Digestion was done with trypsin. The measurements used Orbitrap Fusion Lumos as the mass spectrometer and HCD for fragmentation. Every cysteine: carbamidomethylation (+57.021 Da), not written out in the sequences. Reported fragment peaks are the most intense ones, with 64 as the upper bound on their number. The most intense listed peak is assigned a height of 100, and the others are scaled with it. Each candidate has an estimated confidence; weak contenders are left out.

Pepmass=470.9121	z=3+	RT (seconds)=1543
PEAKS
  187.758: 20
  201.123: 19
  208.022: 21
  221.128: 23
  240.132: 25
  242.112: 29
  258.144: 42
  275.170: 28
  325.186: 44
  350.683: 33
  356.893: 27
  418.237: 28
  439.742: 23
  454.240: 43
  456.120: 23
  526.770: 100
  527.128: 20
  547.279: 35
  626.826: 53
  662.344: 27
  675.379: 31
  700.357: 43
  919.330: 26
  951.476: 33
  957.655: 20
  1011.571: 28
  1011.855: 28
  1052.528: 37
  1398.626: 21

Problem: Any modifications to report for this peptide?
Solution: No modification to report.

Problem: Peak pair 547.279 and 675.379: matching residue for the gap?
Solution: Difference 128.100, in line with lysine (K) (residue mass 128.095).

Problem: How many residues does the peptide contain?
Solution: Length: 13 residues.

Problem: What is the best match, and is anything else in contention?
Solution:
- SATVTFEKETAAR	confident

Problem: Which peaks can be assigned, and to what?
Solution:
- 418.237: y4
- 547.279: y5
- 675.379: y6
- 951.476: y8
- 1052.528: y9
- 526.770: y9^2
- 626.826: y11^2
- 662.344: y12^2
- 242.112: b3-H2O
- 201.123: int(TV)
- 240.132: int(EK-H2O)
- 258.144: int(EK)

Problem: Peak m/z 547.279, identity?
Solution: The identity of the m/z 547.279 peak is y5: the last 5 residues (ETAAR), charge 1+.

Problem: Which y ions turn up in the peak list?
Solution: y4, y5, y6, y8, y9, y11 and y12.

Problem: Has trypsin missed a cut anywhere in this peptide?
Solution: After K8; 1 in total.